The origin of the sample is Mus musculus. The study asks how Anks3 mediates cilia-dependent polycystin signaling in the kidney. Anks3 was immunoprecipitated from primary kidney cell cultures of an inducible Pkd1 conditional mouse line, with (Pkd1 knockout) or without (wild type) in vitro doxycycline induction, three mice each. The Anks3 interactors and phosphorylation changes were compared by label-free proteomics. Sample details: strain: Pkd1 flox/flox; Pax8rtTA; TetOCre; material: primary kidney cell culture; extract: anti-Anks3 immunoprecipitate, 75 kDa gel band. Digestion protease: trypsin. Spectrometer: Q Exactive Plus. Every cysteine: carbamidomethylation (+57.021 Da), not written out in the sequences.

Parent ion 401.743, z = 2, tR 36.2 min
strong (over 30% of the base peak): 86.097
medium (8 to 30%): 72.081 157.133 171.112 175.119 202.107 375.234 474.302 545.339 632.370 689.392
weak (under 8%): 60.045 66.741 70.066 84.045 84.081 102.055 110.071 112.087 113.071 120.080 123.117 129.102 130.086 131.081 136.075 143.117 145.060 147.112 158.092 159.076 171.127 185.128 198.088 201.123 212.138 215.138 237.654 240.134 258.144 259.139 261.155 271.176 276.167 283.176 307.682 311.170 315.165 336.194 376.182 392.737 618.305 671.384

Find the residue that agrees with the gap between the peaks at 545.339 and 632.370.
A gap of 87.031 fits serine (S), residue mass 87.032.

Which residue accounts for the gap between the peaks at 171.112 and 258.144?
The residue matching the gap of 87.032 is serine (S), residue mass 87.032.

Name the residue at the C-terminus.
Arginine [R].

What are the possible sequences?
LGSAVVTR
Est. probability: 0.99

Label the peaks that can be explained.
- immonium S, 60.045
- immonium V, 72.081
- immonium L/I, 86.097
- immonium R-NH3, 112.087
- int. SA-CO, 131.081
- a(2), 143.117
- int. GS, 145.060
- y(1)-NH3, 158.092
- int. SA, 159.076
- b(2), 171.112
- y(1), 175.119
- int. VT, 201.123
- y(4)²⁺, 237.654
- b(3)-H2O, 240.134
- b(3), 258.144
- y(2)-NH3, 259.139
- y(2), 276.167
- y(6)-H2O²⁺, 307.682
- b(4)-H2O, 311.170
- int. GSAV, 315.165
- y(7)-H2O²⁺, 336.194
- y(3), 375.234
- precursor-H2O²⁺, 392.737
- y(4), 474.302
- y(5), 545.339
- y(6), 632.370
- y(7)-H2O, 671.384
- y(7), 689.392

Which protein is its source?
Delta-1-pyrroline-5-carboxylate synthase (Aldh18a1, Q9Z110), residues 77 to 84.